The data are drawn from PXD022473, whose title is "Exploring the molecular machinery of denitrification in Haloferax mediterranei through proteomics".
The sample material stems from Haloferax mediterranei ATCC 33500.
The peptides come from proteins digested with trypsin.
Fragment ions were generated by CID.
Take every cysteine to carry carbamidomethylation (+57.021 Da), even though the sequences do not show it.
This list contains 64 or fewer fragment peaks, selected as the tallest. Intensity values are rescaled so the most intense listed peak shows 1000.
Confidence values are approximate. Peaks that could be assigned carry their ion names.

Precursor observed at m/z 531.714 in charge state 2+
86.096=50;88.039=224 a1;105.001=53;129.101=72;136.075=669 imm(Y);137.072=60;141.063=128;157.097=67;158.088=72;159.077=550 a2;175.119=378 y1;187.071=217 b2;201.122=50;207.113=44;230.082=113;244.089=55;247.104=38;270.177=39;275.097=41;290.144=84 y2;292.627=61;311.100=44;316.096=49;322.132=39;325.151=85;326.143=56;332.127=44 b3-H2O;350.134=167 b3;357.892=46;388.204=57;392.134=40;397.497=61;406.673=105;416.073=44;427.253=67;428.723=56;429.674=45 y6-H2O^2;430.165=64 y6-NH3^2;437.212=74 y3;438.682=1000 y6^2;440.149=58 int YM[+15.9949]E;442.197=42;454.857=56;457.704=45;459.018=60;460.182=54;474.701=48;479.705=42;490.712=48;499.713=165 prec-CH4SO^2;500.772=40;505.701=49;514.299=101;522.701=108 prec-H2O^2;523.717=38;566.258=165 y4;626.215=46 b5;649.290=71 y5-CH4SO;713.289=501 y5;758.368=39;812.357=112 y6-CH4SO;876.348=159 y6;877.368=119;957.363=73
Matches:
  DAYM[+15.9949]EFDR (prob. 99%)
Molecular formula: C45H63N11O17S
Calculated monoisotopic mass: 1061.4124 Da
Bonds covered: 6 of 7
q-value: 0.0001
From protein: Small ribosomal subunit protein uS9 (rps9P, I3R8A3)
Location: 96-103
Protein's organism: Haloferax mediterranei
Precursor neutral mass: 1061.413 Da
Residues whose order the peaks leave open: D1-A2